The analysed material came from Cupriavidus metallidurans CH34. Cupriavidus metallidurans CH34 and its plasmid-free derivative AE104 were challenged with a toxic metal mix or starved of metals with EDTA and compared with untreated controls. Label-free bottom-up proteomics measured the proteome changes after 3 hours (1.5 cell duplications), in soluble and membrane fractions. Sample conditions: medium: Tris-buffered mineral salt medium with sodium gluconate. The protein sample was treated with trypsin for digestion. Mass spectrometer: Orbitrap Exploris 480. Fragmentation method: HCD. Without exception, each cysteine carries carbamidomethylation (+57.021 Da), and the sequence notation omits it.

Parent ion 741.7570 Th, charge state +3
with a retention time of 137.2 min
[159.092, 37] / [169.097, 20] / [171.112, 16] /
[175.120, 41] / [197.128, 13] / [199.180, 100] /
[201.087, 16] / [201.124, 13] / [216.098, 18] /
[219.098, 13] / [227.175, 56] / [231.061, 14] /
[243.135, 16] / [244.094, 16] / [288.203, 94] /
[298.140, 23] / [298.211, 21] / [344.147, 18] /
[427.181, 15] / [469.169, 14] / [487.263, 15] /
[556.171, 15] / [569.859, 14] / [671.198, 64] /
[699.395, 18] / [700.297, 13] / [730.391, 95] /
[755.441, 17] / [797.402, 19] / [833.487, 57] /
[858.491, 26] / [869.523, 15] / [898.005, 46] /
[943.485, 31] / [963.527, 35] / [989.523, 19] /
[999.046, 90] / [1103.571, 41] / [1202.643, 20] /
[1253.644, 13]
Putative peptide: LLAMEGVELEIRPAALSAIAR
Chance of being right: 90%
Elemental formula: C98H171N27O29S | Precursor error: +1.6 ppm | Bond coverage: 8 of 20 | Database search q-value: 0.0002 | Protein match: ATP-dependent Clp protease ATP-binding subunit ClpX (clpX, Q1LM63) | Protein's organism: Cupriavidus metallidurans | Measured neutral mass: 2222.249 Da | Residues the ladder does not order: G6-V7, E8-E10, I11-R12, P13-A20
Ion assignments:
175.120: y1
869.523: y9
569.859: y11 2+
755.441: y14 2+
833.487: y16 2+
898.005: y17 2+
963.527: y18 2+
999.046: y19 2+
227.175: b2
298.211: b3
199.180: a2